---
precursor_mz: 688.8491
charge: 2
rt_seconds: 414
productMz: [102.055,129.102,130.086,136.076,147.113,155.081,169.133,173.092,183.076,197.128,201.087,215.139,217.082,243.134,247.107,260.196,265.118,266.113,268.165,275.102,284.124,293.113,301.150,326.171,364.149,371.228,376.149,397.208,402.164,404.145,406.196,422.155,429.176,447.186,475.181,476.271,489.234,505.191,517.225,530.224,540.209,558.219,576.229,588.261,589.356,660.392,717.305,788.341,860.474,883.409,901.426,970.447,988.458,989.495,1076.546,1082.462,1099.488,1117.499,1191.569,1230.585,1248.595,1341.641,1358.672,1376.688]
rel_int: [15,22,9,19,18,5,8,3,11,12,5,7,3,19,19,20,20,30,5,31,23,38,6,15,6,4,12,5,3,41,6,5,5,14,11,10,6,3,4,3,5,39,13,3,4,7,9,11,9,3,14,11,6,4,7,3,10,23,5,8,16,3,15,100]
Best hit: KGDSEAEALSEIK
Probability: 99%
Not ruled out: -
Elemental formula: C57H97N15O24 | Monoisotopic mass: 1375.6831 Da | Precursor error: +0.4 ppm | Cleavages seen: 11 of 12 | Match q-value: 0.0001
Annotation: 102.055 imm. E; 129.102 y1-H2O; 130.086 y1-NH3; 147.113 y1; 260.196 y2; 284.124 b3-NH3; 301.150 b3; 371.228 y3-H2O; 476.271 y4; 489.234 a5; 517.225 b5; 588.261 b6; 589.356 y5; 660.392 y6; 717.305 b7; 788.341 b8; 860.474 y8; 883.409 b9-H2O; 901.426 b9; 970.447 b10-H2O; 988.458 b10; 1076.546 y10; 1099.488 b11-H2O; 1117.499 b11; 1191.569 y11; 1230.585 b12; 1248.595 y12; 1376.688 parent

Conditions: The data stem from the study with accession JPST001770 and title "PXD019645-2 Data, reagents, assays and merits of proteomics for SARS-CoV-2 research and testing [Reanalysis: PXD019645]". The digestion used trypsin. Instrument | Orbitrap Fusion Lumos.